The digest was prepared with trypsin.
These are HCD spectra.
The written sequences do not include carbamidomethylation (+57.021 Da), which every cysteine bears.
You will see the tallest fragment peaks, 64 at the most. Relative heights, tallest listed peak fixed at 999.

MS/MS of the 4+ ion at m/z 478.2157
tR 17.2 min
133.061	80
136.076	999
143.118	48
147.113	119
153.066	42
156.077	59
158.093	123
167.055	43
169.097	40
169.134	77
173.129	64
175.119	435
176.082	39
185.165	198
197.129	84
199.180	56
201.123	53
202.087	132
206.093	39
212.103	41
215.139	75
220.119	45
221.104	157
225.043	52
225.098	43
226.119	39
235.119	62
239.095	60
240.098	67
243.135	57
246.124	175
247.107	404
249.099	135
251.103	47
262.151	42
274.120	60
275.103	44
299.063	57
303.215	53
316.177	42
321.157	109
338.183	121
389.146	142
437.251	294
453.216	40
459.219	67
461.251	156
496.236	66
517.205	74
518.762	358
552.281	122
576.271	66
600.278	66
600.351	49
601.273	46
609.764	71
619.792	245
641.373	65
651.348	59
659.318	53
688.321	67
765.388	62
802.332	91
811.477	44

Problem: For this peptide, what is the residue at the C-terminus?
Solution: Arginine [R].

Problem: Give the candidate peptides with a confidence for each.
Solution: QYDQHSDDRNVDVYR, probability 99%

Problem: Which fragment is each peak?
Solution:
136.076 → imm. Y
158.093 → y1-NH3
175.119 → y1
225.098 → HS internal
274.120 → b2-H2O
275.103 → b2-NH3
321.157 → y2-NH3
338.183 → y2
389.146 → b3-H2O
437.251 → y3
459.219 → y11+++
461.251 → y7++
517.205 → b4-H2O
518.762 → y8++
552.281 → y4
576.271 → y9++
619.792 → y10++
651.348 → y5
688.321 → y11++
765.388 → y6

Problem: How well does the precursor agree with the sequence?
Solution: Referenced to the computed m/z of 478.2160, the error is -0.7 ppm.

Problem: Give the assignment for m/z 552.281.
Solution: For m/z 552.281, the assignment is y4: the last 4 residues (DVYR), charge 1+.